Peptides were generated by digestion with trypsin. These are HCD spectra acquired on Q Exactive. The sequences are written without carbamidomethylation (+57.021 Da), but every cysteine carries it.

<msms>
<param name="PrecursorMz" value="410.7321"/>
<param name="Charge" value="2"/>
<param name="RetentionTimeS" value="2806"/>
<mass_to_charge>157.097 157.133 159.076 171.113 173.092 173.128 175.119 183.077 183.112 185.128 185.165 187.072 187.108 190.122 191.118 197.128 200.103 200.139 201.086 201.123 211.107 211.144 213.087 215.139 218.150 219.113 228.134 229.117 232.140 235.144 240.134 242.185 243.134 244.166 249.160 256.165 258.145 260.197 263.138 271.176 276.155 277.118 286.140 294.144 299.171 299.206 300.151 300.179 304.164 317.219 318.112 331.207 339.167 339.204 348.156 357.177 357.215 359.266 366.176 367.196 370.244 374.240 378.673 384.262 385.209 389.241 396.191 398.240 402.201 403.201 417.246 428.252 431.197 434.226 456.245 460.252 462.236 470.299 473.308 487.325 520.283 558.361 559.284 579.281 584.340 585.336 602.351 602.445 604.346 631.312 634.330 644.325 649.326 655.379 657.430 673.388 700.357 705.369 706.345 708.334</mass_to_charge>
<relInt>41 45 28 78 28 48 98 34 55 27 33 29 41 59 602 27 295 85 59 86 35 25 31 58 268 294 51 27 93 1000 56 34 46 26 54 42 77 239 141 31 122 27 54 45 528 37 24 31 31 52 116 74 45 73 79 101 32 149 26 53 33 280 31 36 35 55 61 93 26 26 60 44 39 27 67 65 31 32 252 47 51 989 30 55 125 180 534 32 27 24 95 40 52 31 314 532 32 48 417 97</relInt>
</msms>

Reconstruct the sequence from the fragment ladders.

The precursor ion at m/z 410.7321 carries charge 2+, so its neutral mass is 819.450 Da.

y fragments, read from the C-terminus, starting with one water and one proton (19.018):
y2 218.150: +199.132 = a mass that would fit A + K
y3 317.219: +99.069 = V
y4 374.240: +57.021 = G
y5 473.308: +99.068 = V
y6 602.351: +129.043 = E
y7 673.388: +71.037 = A
Interval from the last y ion to the full peptide (MH+): 147.07 = F

b series from the N-terminal end, starting value H+ (1.007):
b2 219.113: +218.106 = a mass that would fit A + F
b3 348.156: +129.043 = E

Putting the steps together: FAEVGV{199.132}. This is not a full sequence.

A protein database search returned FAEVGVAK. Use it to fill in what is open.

199.132 Da is AK, whose residues add up to 199.132.
The whole peptide comes to 819.449 Da, against 819.450 measured.

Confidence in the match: confident, 99%
Assignments:
a2: 191.118
y2-H2O: 200.139
y2-NH3: 201.123
y2: 218.150
b2: 219.113
int GVA: 228.134
int VGV: 256.165
int EVG: 286.140
y3-H2O: 299.206
y3: 317.219
b3: 348.156
int AEVG: 357.177
y4-NH3: 357.215
y4: 374.240
int EVGV: 385.209
y5: 473.308
y6-H2O: 584.340
y6: 602.351
y7-H2O: 655.379
y7: 673.388